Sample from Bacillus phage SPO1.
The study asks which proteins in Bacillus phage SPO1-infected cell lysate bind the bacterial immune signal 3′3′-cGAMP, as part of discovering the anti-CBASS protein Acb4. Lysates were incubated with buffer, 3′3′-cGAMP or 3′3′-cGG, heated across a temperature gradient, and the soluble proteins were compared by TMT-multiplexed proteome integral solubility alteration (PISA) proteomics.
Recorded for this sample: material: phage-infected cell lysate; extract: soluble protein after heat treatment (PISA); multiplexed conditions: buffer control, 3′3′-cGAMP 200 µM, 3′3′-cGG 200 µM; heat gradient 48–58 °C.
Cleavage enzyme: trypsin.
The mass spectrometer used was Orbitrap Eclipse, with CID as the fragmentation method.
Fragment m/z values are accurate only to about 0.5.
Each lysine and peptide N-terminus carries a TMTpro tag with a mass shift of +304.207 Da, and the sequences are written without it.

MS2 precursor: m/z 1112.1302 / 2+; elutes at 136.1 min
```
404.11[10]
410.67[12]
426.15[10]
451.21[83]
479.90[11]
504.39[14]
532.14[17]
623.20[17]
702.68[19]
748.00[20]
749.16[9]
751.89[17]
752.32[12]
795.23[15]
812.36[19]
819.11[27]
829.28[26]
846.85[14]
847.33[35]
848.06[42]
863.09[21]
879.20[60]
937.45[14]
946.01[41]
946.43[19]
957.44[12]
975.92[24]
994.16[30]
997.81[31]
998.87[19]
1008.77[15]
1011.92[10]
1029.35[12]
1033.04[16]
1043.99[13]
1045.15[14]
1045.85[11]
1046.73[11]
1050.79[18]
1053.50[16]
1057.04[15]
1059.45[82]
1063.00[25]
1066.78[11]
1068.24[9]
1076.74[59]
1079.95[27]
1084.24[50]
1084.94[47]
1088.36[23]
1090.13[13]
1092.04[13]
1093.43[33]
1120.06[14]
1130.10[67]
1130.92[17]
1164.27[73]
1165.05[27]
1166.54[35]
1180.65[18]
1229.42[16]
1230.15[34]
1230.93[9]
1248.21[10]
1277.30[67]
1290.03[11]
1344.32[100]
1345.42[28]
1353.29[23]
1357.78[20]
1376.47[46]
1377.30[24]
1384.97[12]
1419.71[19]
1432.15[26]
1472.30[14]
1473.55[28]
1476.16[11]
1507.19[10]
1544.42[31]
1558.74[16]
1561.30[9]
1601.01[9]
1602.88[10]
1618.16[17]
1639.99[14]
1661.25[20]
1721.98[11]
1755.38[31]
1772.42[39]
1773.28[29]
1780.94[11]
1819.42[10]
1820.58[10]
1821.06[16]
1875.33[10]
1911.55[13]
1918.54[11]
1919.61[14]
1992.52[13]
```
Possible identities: {"VQESVVLAVDQGAGDK": "very strong"}
Molecular formula: C84[13C]14H165N21[15N]4O32 | Theoretical neutral mass: 2222.2404 Da | Mass error: +2.5 ppm | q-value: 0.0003 | Stretches of unproven order: E3-S4, Q11-A13, G14-D15
Assigned peaks: 1344.32 = b10; 451.21 = y1; 1059.45 = b7; 1164.27 = y9; 1277.30 = y10; 879.20 = y6; 1376.47 = y11; 847.33 = b5; 1093.43 = y8; 994.16 = y7; 1345.42 = b10 isotope; 829.28 = b5-H2O; 1377.30 = y11 isotope; 748.00 = b4; 946.43 = b6; 532.14 = b2; 623.20 = y3; 1229.42 = b9; 404.11 = b1; 749.16 = b4 isotope